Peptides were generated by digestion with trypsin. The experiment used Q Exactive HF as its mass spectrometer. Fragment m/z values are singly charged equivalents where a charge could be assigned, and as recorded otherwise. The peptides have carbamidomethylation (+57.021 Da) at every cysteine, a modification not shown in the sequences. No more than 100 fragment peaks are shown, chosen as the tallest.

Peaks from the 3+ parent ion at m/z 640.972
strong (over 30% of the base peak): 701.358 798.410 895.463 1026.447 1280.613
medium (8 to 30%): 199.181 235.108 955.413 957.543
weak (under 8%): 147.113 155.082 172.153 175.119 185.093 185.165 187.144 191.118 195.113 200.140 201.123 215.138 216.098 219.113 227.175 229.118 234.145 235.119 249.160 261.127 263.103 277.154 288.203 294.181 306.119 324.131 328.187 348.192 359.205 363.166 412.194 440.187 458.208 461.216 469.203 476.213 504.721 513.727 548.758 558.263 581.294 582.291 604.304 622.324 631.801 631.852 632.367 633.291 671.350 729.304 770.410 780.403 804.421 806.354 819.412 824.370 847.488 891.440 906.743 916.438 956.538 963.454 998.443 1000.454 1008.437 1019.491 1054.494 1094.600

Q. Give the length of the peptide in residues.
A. Peptide length = 19 residues.

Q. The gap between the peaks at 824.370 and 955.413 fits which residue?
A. The separation is 131.043, consistent with methionine (M) at residue mass 131.040.

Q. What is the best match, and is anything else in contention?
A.
  GTGSHPWTMAPPPGSTPSR [near certain, 99%]

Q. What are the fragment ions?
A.
155.082  internal-PG
175.119  y1
185.093  internal-PS
195.113  internal-PP
216.098  b3
235.119  internal-HP
359.205  y3
412.194  a5
440.187  b5
469.203  b9-H2O^2
504.721  b10-H2O^2
513.727  b10^2
604.304  y6
701.358  y7
780.403  y8-H2O
798.410  y8
806.354  b8-H2O
824.370  b8
895.463  y9
955.413  b9
1008.437  b10-H2O
1026.447  b10

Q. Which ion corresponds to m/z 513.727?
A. That peak, m/z 513.727, is b10^2: the first 10 residues (GTGSHPWTMA), charge 2+.

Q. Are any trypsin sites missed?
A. Zero missed sites.

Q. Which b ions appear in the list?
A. b3, b5, b8, b9 and b10.